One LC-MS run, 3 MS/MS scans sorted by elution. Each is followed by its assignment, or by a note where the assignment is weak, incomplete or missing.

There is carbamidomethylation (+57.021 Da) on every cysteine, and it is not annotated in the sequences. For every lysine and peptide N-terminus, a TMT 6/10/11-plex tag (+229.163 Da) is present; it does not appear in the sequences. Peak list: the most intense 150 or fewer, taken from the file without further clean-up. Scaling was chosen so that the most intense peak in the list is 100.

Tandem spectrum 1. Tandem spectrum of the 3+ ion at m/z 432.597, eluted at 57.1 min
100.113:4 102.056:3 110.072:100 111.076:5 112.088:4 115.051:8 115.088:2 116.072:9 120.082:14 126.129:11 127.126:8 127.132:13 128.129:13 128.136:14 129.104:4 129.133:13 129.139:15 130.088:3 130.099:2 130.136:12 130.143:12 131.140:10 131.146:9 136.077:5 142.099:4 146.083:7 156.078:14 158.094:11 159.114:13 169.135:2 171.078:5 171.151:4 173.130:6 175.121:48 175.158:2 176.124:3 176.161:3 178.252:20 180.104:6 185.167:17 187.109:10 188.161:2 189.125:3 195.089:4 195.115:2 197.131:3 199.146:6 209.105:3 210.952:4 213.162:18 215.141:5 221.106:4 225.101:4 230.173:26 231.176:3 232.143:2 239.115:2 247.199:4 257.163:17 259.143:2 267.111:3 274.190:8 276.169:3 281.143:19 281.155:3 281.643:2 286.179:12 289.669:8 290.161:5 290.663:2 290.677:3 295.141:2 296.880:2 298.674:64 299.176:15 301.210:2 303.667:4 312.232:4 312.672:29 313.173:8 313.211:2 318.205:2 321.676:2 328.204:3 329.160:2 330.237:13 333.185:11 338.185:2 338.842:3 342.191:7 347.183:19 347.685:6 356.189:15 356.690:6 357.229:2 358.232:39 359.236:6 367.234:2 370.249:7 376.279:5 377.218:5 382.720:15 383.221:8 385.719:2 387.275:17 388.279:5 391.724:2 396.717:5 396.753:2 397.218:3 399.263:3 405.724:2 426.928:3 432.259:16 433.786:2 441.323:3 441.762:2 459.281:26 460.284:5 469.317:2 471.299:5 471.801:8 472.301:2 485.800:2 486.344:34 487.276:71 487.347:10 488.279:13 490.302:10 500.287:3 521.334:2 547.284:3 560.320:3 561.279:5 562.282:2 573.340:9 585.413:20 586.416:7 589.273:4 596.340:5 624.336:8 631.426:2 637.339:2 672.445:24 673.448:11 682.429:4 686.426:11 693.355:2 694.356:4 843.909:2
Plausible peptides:
- QEHSVVLVR | high
What each peak is:
- imm E, 102.056
- imm H, 110.072
- imm H isotope, 111.076
- imm R-NH3, 112.088
- reporter, 126.129
- reporter, 127.126
- reporter, 127.132
- reporter, 128.129
- reporter, 128.136
- reporter, 129.133
- reporter, 129.139
- reporter, 130.136
- reporter, 130.143
- reporter, 131.140
- reporter, 131.146
- y1-NH3, 158.094
- SV-CO internal, 159.114
- VV-CO internal, 171.151
- y1, 175.121
- y1 isotope, 176.124
- VL-CO internal, 185.167
- SV internal, 187.109
- VV internal, 199.146
- VL internal, 213.162
- HS internal, 225.101
- cleaved tag, 230.173
- cleaved tag isotope, 231.176
- EH-CO internal, 239.115
- y2-NH3, 257.163
- EH internal, 267.111
- y2, 274.190
- SVV internal, 286.179
- b3-H2O++, 303.667
- VVL internal, 312.232
- b3++, 312.672
- b3++ isotope, 313.173
- a1, 330.237
- b4-H2O++, 347.183
- b4-H2O++ isotope, 347.685
- b4++, 356.189
- b4++ isotope, 356.690
- b1, 358.232
- b1 isotope, 359.236
- y3-NH3, 370.249
- y3, 387.275
- y3 isotope, 388.279
- b5-H2O++, 396.717
- b5-H2O++ isotope, 397.218
- SVVL internal, 399.263
- b5++, 405.724
- a2, 459.281
- a2 isotope, 460.284
- y4-NH3, 469.317
- y4, 486.344
- b2, 487.276
- y4 isotope, 487.347
- b2 isotope, 488.279
- y5, 585.413
- y5 isotope, 586.416
- a3, 596.340
- b3, 624.336
- y6, 672.445
- y6 isotope, 673.448
- b4-H2O, 693.355

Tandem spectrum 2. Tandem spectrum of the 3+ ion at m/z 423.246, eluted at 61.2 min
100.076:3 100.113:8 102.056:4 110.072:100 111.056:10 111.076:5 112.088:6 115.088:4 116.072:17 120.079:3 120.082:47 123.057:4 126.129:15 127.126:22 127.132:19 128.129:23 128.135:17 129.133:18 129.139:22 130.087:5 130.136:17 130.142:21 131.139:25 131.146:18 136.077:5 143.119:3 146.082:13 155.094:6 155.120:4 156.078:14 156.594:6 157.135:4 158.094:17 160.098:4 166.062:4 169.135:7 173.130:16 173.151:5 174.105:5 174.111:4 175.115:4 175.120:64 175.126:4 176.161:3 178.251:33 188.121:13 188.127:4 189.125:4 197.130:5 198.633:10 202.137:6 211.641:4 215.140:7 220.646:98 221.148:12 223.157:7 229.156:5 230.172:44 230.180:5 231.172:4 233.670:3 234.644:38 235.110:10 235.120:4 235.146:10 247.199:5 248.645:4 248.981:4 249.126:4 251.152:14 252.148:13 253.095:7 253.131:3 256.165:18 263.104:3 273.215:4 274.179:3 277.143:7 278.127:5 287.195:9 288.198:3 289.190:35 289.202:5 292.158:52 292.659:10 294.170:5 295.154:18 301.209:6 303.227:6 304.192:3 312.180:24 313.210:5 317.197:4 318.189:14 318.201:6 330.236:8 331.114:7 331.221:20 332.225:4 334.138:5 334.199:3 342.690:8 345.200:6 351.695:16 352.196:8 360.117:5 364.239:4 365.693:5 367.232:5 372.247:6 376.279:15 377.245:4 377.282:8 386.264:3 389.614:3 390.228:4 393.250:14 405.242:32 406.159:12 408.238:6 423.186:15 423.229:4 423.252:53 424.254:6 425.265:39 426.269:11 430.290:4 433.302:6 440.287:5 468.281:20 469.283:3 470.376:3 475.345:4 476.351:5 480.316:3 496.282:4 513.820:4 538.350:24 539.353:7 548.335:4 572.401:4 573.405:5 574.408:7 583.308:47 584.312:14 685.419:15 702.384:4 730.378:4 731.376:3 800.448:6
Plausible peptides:
- THDFLLHR | high
What each peak is:
- imm H, 110.072
- imm H isotope, 111.076
- imm R-NH3, 112.088
- imm F, 120.082
- reporter, 126.129
- reporter, 127.126
- reporter, 127.132
- reporter, 128.129
- reporter, 128.135
- reporter, 129.133
- reporter, 129.139
- reporter, 130.136
- reporter, 130.142
- reporter, 131.139
- reporter, 131.146
- y2++, 156.594
- y1-NH3, 158.094
- y1, 175.120
- LH-CO internal, 223.157
- cleaved tag, 230.172
- b2++, 234.644
- DF-CO internal, 235.110
- b2++ isotope, 235.146
- LH internal, 251.152
- HD internal, 253.095
- DF internal, 263.104
- b3++, 292.158
- b3++ isotope, 292.659
- y2-H2O, 294.170
- y2-NH3, 295.154
- a1, 303.227
- y2, 312.180
- b1, 331.221
- b1 isotope, 332.225
- LLH internal, 364.239
- b4++, 365.693
- y3-NH3, 408.238
- y3, 425.265
- y3 isotope, 426.269
- a2, 440.287
- b2, 468.281
- b2 isotope, 469.283
- y4, 538.350
- y4 isotope, 539.353
- b3, 583.308
- b3 isotope, 584.312
- y5, 685.419
- a4, 702.384
- b4, 730.378
- b4 isotope, 731.376
- y6, 800.448

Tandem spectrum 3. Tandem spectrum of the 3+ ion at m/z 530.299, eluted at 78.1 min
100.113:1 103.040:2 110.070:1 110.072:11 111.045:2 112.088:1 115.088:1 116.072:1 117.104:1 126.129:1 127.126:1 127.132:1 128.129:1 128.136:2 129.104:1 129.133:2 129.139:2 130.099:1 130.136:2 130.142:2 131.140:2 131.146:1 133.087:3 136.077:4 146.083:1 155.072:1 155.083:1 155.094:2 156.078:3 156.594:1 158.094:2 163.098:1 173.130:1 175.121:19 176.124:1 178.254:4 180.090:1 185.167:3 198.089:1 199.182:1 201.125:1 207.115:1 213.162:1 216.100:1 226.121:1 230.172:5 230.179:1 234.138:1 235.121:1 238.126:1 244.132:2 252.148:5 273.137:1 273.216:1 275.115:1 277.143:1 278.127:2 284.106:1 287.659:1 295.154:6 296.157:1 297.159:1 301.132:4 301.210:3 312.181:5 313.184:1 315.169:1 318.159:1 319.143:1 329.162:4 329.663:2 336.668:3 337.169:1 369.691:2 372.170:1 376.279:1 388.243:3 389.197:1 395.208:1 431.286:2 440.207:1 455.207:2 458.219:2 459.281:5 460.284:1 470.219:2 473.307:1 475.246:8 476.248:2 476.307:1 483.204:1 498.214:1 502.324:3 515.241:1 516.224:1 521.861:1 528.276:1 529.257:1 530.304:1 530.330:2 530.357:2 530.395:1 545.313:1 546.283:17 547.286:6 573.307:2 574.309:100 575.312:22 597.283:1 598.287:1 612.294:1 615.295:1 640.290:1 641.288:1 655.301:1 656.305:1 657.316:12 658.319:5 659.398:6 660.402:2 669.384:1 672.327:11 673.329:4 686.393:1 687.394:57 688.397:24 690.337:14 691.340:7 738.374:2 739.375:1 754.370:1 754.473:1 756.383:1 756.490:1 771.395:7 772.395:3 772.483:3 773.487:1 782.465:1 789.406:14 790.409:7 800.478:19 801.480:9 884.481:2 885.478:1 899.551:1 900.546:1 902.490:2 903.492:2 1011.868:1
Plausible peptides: none found

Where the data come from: Species: Desulfitobacterium hafniense DCB-2. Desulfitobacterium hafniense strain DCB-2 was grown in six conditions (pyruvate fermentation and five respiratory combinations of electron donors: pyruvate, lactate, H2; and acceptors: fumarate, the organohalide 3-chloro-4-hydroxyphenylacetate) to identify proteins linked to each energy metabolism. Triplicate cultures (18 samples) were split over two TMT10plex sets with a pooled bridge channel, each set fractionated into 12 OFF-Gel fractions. Cell pellets sonicated, SDS-solubilised, FASP digestion with Lys-C/trypsin, TMT10plex labelling, pooled, OFF-Gel fractionation into 12 fractions; nano RP C18 LC on Orbitrap Fusion Lumos, top-speed DDA with HCD. Sample conditions: strain: DCB-2; material: cells; extract: OFF-Gel peptide fraction; fraction: 10. Protease: trypsin. The fragmentation method was HCD, and the measurements were made on Orbitrap Fusion Lumos.